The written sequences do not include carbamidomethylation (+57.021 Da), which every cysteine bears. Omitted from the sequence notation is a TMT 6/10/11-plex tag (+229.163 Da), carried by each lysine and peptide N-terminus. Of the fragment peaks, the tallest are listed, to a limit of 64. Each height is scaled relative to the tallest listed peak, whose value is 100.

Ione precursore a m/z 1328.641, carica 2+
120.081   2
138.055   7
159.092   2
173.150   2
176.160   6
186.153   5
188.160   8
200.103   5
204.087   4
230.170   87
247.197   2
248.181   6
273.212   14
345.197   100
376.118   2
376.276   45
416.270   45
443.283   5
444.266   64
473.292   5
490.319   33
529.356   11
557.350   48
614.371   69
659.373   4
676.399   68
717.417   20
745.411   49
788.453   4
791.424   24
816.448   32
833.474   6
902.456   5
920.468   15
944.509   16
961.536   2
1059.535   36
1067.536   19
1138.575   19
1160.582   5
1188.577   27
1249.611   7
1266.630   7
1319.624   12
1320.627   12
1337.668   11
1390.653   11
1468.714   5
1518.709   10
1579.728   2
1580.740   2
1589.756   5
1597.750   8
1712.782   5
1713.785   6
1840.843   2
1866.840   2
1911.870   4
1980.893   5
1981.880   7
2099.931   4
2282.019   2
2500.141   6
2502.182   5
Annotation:
376.276 y1
490.319 y2
676.399 y3
791.424 y4
920.468 y5
1067.536 y6
1138.575 y7
1266.630 y8
1337.668 y9
1468.714 y10
1597.750 y11
1712.782 y12
1840.843 y13
1911.870 y14
2099.931 y16
345.197 b1
444.266 b2
557.350 b3
614.371 b4
745.411 b5
816.448 b6
944.509 b7
1059.535 b8
1188.577 b9
1319.624 b10
1390.653 b11
1518.709 b12
1589.756 b13
1980.893 b16
473.292 y2-17
659.373 y3-17
902.456 y5-18
1249.611 y8-17
1579.728 y11-18
1580.740 y11-17
416.270 a2
529.356 a3
717.417 a5
788.453 a6
1160.582 a9
200.103 AQ internal
376.118 DEM internal
120.081 imm. F
159.092 imm. W
230.170 intact tag
1320.627 b10 iso1
1713.785 y12 iso1
1981.880 b16 iso1
Best hit: DVLGMAQDEMAQAFEDWNK
Certainty: almost certain
Also possible: n/a
Modified residues: only the fixed ones; Molecular formula: C110[13C]8H180N26[15N]2O37S2; Monoisotopic mass: 2655.2715 Da; Bonds covered: 18 of 18; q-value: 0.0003; Protein match: 6-phosphogluconate dehydrogenase, decarboxylating (PGD, P52209)

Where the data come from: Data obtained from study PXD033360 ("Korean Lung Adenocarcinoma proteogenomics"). Taxon: Homo sapiens. The peptides result from digestion with trypsin. Spectra were acquired by HCD fragmentation; the instrument was Q Exactive.